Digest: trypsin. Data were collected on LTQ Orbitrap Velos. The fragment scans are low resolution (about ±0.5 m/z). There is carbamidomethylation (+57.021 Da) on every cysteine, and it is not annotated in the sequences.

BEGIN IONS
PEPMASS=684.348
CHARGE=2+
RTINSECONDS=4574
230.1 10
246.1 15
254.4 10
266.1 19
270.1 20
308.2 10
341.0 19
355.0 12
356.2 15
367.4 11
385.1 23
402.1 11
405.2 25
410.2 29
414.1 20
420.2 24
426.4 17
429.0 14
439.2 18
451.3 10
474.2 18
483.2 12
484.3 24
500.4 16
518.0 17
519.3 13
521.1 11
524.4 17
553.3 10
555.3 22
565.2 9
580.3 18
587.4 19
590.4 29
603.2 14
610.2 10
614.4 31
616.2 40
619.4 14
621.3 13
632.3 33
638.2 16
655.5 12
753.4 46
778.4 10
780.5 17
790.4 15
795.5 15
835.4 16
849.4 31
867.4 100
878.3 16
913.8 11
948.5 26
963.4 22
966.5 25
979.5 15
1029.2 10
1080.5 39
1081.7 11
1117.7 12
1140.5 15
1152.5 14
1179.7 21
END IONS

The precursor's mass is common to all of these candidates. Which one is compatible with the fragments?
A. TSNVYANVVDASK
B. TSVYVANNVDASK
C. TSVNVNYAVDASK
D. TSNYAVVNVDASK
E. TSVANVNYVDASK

C

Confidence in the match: firm
Matched peaks:
420.2 y4
519.3 y5
753.4 y7
867.4 y8
966.5 y9
1080.5 y10
1179.7 y11
402.1 b4
778.4 b7
849.4 b8
948.5 b9
270.1 b3-H2O
385.1 b4-NH3
483.2 b5-H2O
587.4 a6
590.4 y6 or y11++